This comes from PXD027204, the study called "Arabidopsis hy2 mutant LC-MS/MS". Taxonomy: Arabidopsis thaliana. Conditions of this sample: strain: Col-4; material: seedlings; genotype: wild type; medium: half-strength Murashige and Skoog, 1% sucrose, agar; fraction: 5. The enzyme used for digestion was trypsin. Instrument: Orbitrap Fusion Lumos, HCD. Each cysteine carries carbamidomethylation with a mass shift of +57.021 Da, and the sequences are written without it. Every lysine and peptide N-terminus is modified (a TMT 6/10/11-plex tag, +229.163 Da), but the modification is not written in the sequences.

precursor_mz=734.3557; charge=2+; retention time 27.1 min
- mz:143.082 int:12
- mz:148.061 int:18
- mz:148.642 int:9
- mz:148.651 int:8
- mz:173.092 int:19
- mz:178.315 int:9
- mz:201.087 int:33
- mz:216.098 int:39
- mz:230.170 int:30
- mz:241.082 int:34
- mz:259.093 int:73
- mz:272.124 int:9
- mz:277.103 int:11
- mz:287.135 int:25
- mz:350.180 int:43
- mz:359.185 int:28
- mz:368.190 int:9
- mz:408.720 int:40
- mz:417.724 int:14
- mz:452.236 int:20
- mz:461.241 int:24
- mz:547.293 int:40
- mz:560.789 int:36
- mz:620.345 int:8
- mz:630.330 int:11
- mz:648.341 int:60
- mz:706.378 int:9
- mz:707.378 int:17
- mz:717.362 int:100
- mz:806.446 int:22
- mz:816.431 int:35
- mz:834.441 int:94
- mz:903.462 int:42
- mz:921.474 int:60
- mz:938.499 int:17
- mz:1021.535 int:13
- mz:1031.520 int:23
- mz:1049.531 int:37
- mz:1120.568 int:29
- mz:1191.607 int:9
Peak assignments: int AA 143.082, y1 148.061, int AE-CO 173.092, int AE 201.087, int SQ 216.098, cleaved tag 230.170, y2-H2O 259.093, int AAE 272.124, y2 277.103, int SQA 287.135, b3 547.293, a4 620.345, b4-H2O 630.330, b4 648.341, b5-H2O 717.362, a6 806.446, b6-H2O 816.431, b6 834.441, b7-H2O 903.462, b7 921.474, a8 1021.535, b8-H2O 1031.520, b8 1049.531, b9 1120.568, b10 1191.607
Sequences that fit:
1) STETSVSQAAEE [confident]
PTMs: only the fixed ones
Formula: C56[13C]4H99N14[15N]O27
Error: +2.0 ppm
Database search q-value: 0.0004
Observed mass: 1466.697 Da